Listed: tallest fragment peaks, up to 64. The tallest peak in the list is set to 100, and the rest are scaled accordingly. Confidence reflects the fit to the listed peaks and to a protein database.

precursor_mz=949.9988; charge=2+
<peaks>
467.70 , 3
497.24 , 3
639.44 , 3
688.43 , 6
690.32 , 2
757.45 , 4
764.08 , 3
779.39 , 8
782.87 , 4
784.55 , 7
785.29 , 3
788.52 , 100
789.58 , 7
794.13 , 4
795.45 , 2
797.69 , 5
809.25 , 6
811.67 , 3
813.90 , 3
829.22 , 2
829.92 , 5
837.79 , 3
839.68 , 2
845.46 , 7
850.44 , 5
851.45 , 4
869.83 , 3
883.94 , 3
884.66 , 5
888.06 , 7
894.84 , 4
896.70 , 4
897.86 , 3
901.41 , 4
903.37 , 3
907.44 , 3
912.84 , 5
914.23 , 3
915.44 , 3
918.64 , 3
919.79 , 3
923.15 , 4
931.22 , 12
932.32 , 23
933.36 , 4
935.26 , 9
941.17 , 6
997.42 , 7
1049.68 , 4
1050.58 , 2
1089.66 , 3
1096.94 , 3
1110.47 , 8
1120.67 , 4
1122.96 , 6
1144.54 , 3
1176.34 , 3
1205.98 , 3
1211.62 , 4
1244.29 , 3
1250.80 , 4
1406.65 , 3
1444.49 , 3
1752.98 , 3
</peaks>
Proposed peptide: [Gln->pyro-Glu]-QLVPPGITIFAPDDSAFK
Probability correct: 0.99
Molecular formula: C90H135N19O26; Calculated monoisotopic mass: 1897.9826 Da; Matched intensity: 40%; Backbone bonds with an ion: 7 of 17; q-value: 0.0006; Observed mass: 1897.983 Da
Interpreted peaks:
* 688.43 = b7
* 779.39 = y7
* 788.52 = y15 2+
* 850.44 = y8
* 997.42 = y9
* 1049.68 = b10
* 1050.58 = b10 13C
* 1110.47 = y10
* 1120.67 = b11
* 1211.62 = y11
* 1752.98 = b17

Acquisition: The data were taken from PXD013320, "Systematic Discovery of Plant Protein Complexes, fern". Taxonomy: Ceratopteris richardii. Frozen fronds powdered, extracted in Tris/NaCl/NP40 buffer, fractionated by SEC (BioSep SEC-s4000), SP3 bead digestion with trypsin, C18 desalting, Orbitrap Fusion data-dependent CID, 75 min gradient. Conditions of this sample: run type: fraction series; material: frond extract; extract: native extract, size exclusion chromatography. For digestion, trypsin was used. These spectra were measured on Orbitrap Fusion. Fragments were measured at unit resolution, so match them within 0.5 m/z.